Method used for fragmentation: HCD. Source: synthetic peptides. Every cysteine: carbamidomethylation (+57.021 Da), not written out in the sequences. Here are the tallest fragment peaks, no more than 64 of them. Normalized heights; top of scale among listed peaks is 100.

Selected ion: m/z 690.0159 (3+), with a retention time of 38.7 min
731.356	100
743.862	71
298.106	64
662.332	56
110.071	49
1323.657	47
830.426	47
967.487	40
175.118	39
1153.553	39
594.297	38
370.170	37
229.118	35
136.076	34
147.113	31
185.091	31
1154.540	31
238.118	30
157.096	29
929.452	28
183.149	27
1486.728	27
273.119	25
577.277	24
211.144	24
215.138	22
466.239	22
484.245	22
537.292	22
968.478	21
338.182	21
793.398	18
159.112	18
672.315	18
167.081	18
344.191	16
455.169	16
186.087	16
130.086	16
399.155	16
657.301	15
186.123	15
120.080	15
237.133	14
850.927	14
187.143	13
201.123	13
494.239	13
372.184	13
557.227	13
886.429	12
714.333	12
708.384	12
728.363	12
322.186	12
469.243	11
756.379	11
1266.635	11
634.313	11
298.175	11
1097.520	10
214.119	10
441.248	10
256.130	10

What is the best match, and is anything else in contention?
LPSANVYGLGEHVHQQYR
Probability: 99%

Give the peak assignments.
110.071 is imm H; 136.076 is imm Y; 157.096 is internal PS-CO; 167.081 is internal PS-H2O; 175.118 is y1; 183.149 is a2; 185.091 is internal PS; 186.087 is internal AN; 186.123 is internal NV-CO; 211.144 is b2; 214.119 is internal NV; 237.133 is internal HV; 238.118 is internal PSA-H2O; 256.130 is internal PSA; 273.119 is internal SAN; 298.175 is b3; 338.182 is y2; 370.170 is internal PSAN; 372.184 is internal SANV; 466.239 is y3; 469.243 is internal PSANV; 484.245 is y7 2+; 577.277 is y9 2+; 594.297 is y4; 662.332 is y11 2+; 714.333 is y5-NH3; 728.363 is b7-NH3; 731.356 is y5; 743.862 is y12 2+; 793.398 is y13 2+; 830.426 is y6; 929.452 is y16 2+; 967.487 is y7; 1153.553 is y9; 1266.635 is y10; 1323.657 is y11; 1486.728 is y12

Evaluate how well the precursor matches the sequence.
The error is -1.3 ppm, given a calculated m/z of 690.0168.

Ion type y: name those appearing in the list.
y1, y2, y3, y4, y5, y6, y7, y9, y10, y11, y12, y13 and y16.

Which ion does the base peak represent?
Assignment for m/z 731.356: y5, i.e. the last 5 residues (HQQYR), charge 1+.